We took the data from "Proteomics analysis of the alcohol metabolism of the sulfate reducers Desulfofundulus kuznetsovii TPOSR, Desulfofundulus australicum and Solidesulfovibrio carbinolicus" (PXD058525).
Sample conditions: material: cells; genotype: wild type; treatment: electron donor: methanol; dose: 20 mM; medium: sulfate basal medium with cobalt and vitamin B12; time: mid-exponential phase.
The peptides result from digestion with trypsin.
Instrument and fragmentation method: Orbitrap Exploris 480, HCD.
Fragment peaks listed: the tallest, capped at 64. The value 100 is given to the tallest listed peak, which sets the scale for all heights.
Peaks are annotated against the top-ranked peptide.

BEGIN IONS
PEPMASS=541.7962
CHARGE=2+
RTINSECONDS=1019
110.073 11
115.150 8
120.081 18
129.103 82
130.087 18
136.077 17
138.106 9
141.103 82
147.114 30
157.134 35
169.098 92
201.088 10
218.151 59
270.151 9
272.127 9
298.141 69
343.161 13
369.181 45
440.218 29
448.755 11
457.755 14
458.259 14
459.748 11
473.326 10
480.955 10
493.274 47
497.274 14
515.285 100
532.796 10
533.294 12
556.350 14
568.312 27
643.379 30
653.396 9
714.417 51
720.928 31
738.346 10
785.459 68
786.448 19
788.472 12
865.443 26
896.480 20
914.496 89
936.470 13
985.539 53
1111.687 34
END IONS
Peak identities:
| m/z | ion |
|---|---|
| 515.285 | y5 |
| 169.098 | b2 |
| 914.496 | y9 |
| 129.103 | y1-H2O |
| 141.103 | a2 |
| 298.141 | b3 |
| 785.459 | y8 |
| 218.151 | y2 |
| 985.539 | y10 |
| 714.417 | y7 |
| 493.274 | y10²⁺ |
| 369.181 | b4 |
| 147.114 | y1 |
| 643.379 | y6 |
| 440.218 | b5 |
| 568.312 | b6 |
| 865.443 | b9 |
| 896.480 | y9-H2O |
| 130.087 | y1-NH3 |
| 458.259 | y9²⁺ 13C |
| 457.755 | y9²⁺ |
| 497.274 | y5-H2O |
| 343.161 | internal-AEAA |
| 936.470 | b10 |
| 533.294 | p-H2O²⁺ 13C |
| 532.796 | p-H2O²⁺ |
| 201.088 | internal-AE |
| 272.127 | internal-AEA |
Interpretation: PAEAAKPAEAK (0.99)
Mass error: +1.0 ppm | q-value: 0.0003 | Residues the ladder does not order: P7-E9